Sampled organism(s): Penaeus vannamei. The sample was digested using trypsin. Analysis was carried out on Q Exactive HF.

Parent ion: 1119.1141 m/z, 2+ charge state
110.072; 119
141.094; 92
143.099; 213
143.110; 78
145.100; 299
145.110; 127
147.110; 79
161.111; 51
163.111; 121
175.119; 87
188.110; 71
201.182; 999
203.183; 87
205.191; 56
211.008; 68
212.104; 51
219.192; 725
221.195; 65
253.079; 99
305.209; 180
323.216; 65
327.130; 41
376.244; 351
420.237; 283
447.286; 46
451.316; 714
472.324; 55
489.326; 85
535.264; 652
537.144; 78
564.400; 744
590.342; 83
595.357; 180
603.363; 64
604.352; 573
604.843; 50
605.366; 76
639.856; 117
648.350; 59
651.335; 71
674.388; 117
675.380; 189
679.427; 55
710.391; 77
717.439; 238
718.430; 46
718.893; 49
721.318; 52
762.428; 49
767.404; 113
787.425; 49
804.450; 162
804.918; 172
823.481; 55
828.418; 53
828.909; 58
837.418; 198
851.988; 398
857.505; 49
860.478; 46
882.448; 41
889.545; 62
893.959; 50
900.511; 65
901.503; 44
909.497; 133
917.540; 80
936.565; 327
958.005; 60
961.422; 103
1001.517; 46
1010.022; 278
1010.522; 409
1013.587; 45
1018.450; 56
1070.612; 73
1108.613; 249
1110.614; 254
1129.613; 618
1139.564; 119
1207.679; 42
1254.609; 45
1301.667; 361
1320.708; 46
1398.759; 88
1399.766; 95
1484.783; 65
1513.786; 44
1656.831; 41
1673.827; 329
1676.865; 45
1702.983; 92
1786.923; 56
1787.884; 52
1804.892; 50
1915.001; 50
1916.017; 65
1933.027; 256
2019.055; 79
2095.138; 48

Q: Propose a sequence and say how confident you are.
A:
* (itraq8)-DDIRLPDGDLGSDIK(itraq8) [0.99]

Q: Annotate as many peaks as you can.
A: 420.237 (b1), 451.316 (y1), 535.264 (b2), 564.400 (y2), 648.350 (b3), 651.335 (b9^2), 679.427 (y3), 787.425 (b4-17), 804.450 (b4), 823.481 (y5), 828.418 (b13-18^2), 828.909 (b13-17^2), 837.418 (b13^2), 851.988 (y13^2), 889.545 (a5), 893.959 (b14^2), 900.511 (b5-17), 909.497 (y14^2), 917.540 (b5), 936.565 (y6), 1108.613 (y8), 1129.613 (b7), 1301.667 (b9), 1320.708 (y10), 1673.827 (b13), 1786.923 (b14)

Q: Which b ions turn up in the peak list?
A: b1, b2, b3, b4, b5, b7, b9, b13 and b14.

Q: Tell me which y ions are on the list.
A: y1, y2, y3, y5, y6, y8, y10, y13 and y14.

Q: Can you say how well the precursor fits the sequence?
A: The calculated m/z is 1119.1153, so the error is -1.1 ppm.